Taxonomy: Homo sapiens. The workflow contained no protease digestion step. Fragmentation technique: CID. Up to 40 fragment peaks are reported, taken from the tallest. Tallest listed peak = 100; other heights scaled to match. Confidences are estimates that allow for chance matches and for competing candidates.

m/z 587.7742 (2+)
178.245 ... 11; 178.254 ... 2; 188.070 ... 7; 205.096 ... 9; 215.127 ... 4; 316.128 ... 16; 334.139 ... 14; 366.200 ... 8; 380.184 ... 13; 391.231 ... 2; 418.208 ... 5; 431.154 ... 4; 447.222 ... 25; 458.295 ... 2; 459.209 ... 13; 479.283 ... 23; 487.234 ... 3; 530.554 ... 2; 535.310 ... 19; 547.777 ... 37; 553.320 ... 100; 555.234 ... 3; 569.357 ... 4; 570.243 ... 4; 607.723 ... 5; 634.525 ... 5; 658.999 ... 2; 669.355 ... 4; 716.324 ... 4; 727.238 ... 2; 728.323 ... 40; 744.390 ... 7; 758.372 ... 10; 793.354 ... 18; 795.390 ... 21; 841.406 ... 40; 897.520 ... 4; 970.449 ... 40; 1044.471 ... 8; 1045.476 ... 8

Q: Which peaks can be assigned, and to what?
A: 205.096: y1+, 316.128: b2+, 334.139: y2+, 431.154: b3+, 447.222: y3+, 728.323: b6+, 744.390: y6+, 841.406: b7+, 970.449: b8+

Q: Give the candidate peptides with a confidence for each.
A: WEDPSLLEW, probability 99%

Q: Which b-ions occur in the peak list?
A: b2, b3, b6, b7 and b8.

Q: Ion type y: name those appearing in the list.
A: y1, y2, y3 and y6.

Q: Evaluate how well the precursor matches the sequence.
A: The error is -0.3 ppm, given a calculated m/z of 587.7744.

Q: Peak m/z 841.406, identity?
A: m/z 841.406 is labelled b7+, which refers to the first 7 residues (WEDPSLL), charge 1+.